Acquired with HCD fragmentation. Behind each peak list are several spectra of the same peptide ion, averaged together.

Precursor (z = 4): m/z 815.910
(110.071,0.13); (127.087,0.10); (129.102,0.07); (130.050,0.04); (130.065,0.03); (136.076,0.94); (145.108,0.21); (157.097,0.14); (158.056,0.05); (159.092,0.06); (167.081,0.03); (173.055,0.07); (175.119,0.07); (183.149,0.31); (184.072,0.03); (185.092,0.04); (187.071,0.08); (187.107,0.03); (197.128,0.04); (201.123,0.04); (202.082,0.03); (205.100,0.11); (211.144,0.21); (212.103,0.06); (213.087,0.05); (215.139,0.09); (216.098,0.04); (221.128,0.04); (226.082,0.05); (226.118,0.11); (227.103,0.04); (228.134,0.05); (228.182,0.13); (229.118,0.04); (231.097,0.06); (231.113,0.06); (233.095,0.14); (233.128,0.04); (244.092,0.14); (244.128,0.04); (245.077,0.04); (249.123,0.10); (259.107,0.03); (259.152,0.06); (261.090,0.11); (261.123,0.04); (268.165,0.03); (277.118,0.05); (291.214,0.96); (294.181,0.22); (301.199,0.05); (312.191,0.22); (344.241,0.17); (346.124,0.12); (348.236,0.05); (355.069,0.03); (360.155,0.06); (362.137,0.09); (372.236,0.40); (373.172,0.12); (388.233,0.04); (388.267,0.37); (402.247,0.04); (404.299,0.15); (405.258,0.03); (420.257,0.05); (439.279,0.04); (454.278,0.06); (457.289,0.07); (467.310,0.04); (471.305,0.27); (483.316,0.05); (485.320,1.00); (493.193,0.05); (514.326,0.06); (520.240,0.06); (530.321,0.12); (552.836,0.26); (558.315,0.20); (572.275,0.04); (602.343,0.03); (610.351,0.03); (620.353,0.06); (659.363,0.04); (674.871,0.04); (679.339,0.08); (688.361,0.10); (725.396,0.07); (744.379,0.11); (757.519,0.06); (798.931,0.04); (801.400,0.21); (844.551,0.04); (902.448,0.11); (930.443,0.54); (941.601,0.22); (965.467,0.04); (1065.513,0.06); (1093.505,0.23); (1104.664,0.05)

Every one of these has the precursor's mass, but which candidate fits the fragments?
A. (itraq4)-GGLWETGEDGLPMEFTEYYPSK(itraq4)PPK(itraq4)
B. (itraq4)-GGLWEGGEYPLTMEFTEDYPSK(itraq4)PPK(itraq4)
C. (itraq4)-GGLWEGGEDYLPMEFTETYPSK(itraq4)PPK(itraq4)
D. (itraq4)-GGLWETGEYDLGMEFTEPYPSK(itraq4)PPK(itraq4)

(itraq4)-GGLWEGGEYPLTMEFTEDYPSK(itraq4)PPK(itraq4), choice B. Matched b and y ions per candidate: 12 for A, 20 for B, 15 for C and 12 for D.

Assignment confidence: 99%
Interpreted peaks: 485.320 is y3, 291.214 is y1, 136.076 is Y immonium, 930.443 is b8, 372.236 is b3, 388.267 is y2, 183.149 is internal-PL-CO, 471.305 is y6 2+, 552.836 is y7 2+, 1093.505 is b9, 294.181 is internal-PLT-H2O, 941.601 is y6, 312.191 is internal-PLT, 145.108 is intact tag, 211.144 is internal-PL, 801.400 is b7, 558.315 is b4, 344.241 is a3, 244.092 is internal-EGG, 157.097 is internal-PS-CO, 233.095 is internal-TM, 530.321 is a4, 346.124 is internal-TED, 205.100 is internal-TM-CO, 744.379 is b6, 261.090 is internal-ME, 902.448 is a8, 249.123 is internal-FT, 215.139 is internal-LT, 362.137 is internal-TME, 187.071 is internal-EG, 457.289 is internal-PSK(itraq4), 725.396 is y10 2+, 159.092 is W immonium, 231.113 is internal-FT-H2O, 259.152 is b2, 620.353 is internal-YPSK(itraq4), 1065.513 is a9, 231.097 is internal-TE, 757.519 is y4, 226.082 is internal-EGG-H2O, 213.087 is internal-TE-H2O, 277.118 is internal-EF, 493.193 is internal-FTED, 1104.664 is y7, 798.931 is y11 2+, 439.279 is internal-PSK(itraq4)-H2O, 185.092 is internal-PS, 572.275 is internal-PLTME, 674.871 is y9 2+, 261.123 is internal-YP, 245.077 is internal-ED, 197.128 is internal-LT-H2O, 221.128 is internal-FT-CO, 233.128 is internal-YP-CO, 467.310 is y3-H2O, 844.551 is y5, 259.107 is internal-EF-H2O, 167.081 is internal-PS-H2O, 610.351 is y8 2+